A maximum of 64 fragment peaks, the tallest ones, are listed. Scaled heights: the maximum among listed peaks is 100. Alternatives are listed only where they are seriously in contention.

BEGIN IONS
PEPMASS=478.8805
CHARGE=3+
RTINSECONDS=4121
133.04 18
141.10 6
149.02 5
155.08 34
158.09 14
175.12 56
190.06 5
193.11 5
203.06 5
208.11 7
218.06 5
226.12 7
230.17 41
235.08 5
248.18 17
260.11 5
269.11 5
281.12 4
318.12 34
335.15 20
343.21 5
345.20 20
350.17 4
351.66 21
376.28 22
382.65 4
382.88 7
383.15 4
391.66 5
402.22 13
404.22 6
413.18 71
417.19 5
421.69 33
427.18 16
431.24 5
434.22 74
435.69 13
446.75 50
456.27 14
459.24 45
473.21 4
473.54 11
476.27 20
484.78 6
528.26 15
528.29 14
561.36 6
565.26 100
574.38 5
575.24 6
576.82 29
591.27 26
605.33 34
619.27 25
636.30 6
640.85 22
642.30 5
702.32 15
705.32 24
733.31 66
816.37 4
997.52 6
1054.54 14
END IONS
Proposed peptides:
#1 (+229.16)-DGGC(+57.02)NHMVC(+57.02)R [very high]
Modified residues: a TMT 6/10/11-plex tag on the N-terminus, carbamidomethylation on C4 and carbamidomethylation on C9 | Elemental formula: C52[13C]4H92N19[15N]O18S3 | Precursor mass error: +2.2 ppm | Intensity explained: 56% | Backbone bonds with an ion: 9 of 9 | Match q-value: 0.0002 | Source protein: E3 ubiquitin-protein ligase ARIH1 (ARIH1, Q9Y4X5) | Protein positions: 354-363 | Protein's organism: Homo sapiens | Precursor neutral mass: 1433.620 Da
Explained peaks: 565.26 (y4); 434.22 (y3); 733.31 (b5); 175.12 (y1); 459.24 (b3); 230.17 (whole tag); 318.12 (y2-NH3); 591.27 (a4); 619.27 (b4); 705.32 (a5); 351.66 (y5++); 335.15 (y2); 345.20 (b1); 133.04 (immonium C(cam)); 427.18 (b6-NH3++); 702.32 (y5); 158.09 (y1-NH3); 402.22 (b2); 435.69 (b6++); 269.11 (HM internal); 417.19 (y3-NH3); 260.11 (VC(+57.02) internal); 431.24 (a3); 383.15 (NHM internal); 473.21 (precursor-NH3+++); 816.37 (y6)

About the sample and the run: organism=Homo sapiens. Sample details: material: lung tissue; clinical group: never-smoker lung adenocarcinoma without EGFR or ALK alteration; extract: tryptic peptides, high-pH reversed-phase fraction, global proteome; fraction: 16. Digestion of the proteins employed trypsin. Note that the data were acquired on Q Exactive with HCD fragmentation.